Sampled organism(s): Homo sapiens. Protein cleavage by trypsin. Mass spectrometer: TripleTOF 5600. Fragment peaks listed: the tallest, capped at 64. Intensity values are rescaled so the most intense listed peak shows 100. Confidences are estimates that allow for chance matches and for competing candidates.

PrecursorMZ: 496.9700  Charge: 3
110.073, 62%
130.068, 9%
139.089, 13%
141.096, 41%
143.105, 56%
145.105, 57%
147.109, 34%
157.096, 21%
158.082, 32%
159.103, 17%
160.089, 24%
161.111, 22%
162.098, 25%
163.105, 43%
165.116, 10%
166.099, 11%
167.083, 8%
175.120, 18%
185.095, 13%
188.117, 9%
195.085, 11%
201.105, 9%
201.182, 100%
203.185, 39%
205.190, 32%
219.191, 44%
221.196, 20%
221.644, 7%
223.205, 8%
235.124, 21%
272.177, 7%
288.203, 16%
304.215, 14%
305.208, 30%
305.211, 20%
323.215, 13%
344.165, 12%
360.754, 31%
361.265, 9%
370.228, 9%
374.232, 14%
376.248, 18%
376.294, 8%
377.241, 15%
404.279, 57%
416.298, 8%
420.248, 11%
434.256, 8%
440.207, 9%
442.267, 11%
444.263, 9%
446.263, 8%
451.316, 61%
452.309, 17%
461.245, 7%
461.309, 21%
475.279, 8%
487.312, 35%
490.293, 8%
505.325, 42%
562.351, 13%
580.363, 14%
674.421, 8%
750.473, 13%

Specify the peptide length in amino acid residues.
Number of residues: 8.

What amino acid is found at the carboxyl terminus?
It is lysine (K).

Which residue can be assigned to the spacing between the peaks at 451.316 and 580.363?
The residue mass of glutamate (E) is 129.043, which matches the gap of 129.047.

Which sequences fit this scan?
[iTRAQ8plex]-VTPHGLEK[iTRAQ8plex]
Assignment confidence: 99%
Not ruled out: none found

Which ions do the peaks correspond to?
110.073 (imm H) | 451.316 (y1) | 404.279 (b1) | 505.325 (b2) | 487.312 (b2-H2O) | 305.211 (whole tag) | 580.363 (y2) | 562.351 (y2-H2O) | 750.473 (y4) | 444.263 (y5++) | 370.228 (b4++) | 446.263 (b6-H2O++)